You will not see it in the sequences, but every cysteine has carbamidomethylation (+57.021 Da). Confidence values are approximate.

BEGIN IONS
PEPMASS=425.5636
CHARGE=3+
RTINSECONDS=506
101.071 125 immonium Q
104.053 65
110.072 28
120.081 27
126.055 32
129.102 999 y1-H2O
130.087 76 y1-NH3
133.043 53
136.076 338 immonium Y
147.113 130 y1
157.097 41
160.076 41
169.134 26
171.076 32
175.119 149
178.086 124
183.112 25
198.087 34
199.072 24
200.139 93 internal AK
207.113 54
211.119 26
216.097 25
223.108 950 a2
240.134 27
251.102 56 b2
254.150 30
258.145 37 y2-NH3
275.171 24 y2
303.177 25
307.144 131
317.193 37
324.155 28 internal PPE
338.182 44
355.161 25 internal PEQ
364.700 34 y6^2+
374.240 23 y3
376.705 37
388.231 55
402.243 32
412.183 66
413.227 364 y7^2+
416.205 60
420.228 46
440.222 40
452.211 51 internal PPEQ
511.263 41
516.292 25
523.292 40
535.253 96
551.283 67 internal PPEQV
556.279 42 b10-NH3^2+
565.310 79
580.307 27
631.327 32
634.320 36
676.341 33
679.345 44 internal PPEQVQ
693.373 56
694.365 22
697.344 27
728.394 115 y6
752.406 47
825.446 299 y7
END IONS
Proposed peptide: SYAKPPEQVQK [confident, 99%]
Modified residues: none
Formula: C57H91N15O18
Error: +1.8 ppm
Bonds covered: 6 of 10
Order taken from the database: S1-Y2, A3-K4, P6-Q8
Further peaks fit a co-eluting peptide: ARPDAMDGAAAAR, 3+, precursor 424.88. Ions: y1 175.119, y3 317.193, y4 388.231, b4 440.222, b5 511.263, y6 516.292

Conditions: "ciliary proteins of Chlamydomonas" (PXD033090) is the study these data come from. The biological source of the sample is Chlamydomonas reinhardtii. Cilia isolated by pH shock deciliation and sucrose gradient; RIPA lysis, acetone precipitation, reduction/alkylation, trypsin digestion in SDC; nano-LC C18 (EASY-nLC1200) on Q Exactive HF-X, DDA top 20 HCD; label-free quantification. Conditions of this sample: strain: 21gr (CC-1690, mt+); genotype: wild type; material: cilia. The protease here was trypsin. MS2 fragmentation method: HCD.